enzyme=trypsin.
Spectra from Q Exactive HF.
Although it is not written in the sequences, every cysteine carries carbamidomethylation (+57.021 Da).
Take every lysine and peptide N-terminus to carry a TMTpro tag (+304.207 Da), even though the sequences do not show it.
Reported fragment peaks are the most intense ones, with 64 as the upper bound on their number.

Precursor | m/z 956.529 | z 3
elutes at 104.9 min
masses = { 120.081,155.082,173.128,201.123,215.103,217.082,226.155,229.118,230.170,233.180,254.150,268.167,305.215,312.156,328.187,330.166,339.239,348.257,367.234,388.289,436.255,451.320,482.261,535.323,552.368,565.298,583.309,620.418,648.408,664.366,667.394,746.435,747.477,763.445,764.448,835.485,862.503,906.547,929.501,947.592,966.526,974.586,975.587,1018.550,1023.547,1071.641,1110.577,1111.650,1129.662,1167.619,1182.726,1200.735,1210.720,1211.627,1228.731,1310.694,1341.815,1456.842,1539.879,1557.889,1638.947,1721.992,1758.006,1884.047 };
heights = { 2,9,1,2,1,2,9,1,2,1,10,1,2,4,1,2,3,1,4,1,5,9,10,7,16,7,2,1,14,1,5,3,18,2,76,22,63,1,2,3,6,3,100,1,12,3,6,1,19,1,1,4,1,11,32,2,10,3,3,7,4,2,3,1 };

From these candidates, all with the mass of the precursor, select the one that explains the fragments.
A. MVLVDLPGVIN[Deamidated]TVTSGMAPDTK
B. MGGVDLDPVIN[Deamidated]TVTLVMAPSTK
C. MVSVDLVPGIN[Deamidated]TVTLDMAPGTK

The answer is A. How many b and y ions does each candidate match? 22 for A, 3 for B and 5 for C.

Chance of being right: 99%
Fragment assignments: int PG (155.082) | int TV-CO (173.128) | int TV (201.123) | int VD (215.103) | int N[Deamidated]T (217.082) | int DL (229.118) | int PGV (254.150) | int LPG (268.167) | cleaved tag (305.215) | int IN[Deamidated]T-H2O (312.156) | int LVD (328.187) | int IN[Deamidated]T (330.166) | int LPGV (367.234) | b_1 (436.255) | y_1 (451.320) | int PGVIN[Deamidated] (482.261) | b_2 (535.323) | y_2 (552.368) | int PGVIN[Deamidated]T (583.309) | a_3 (620.418) | b_3 (648.408) | y_3 (667.394) | y_4-H2O (746.435) | b_4 (747.477) | y_4 (764.448) | y_5 (835.485) | b_5 (862.503) | a_6 (947.592) | y_6 (966.526) | b_6 (975.587) | y_7 (1023.547) | y_8 (1110.577) | b_8-H2O (1111.650) | b_8 (1129.662) | a_9 (1200.735) | b_9-H2O (1210.720) | y_9 (1211.627) | b_9 (1228.731) | y_10 (1310.694) | b_10 (1341.815) | b_11 (1456.842) | b_12-H2O (1539.879) | b_12 (1557.889) | b_13-H2O (1638.947) | b_14 (1758.006) | b_16-H2O (1884.047)